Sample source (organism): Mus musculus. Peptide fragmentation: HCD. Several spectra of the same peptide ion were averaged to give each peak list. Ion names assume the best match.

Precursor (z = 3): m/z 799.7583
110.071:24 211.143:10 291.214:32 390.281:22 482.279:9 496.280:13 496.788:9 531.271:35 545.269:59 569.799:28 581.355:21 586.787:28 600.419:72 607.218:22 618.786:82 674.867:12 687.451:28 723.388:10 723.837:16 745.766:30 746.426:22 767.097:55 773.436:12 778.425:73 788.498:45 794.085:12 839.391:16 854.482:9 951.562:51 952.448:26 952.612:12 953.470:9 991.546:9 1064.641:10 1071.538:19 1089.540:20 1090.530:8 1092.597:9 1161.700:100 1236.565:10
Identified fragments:
imm H: 110.071
int. PL: 211.143
y1: 291.214
y2: 390.281
b8-H3PO4^2+: 496.280
b8-H3PO4^2+ iso1: 496.788
b8^2+: 545.269
b9-H3PO4^2+: 569.799
y9^2+: 581.355
y4: 600.419
b9^2+: 618.786
b11-H3PO4^2+: 674.867
y5: 687.451
y11^2+: 723.388
precursor-H3PO4^3+: 767.097
precursor-CH4SO^3+: 778.425
y6: 788.498
precursor-NH3^3+: 794.085
b6: 839.391
b7-H3PO4: 854.482
y7: 951.562
b8-H3PO4: 991.546
y8: 1064.641
b8: 1089.540
b8 iso1: 1090.530
y9: 1161.700
b9: 1236.565
Candidate: (itraq4)-RS(ph)SQGVLHM(ox)PLYTSPIVK(itraq4)
Conf.: toss-up, 55%
Alternatives: (itraq4)-RSS(ph)QGVLHM(ox)PLYTSPIVK(itraq4), toss-up, 45%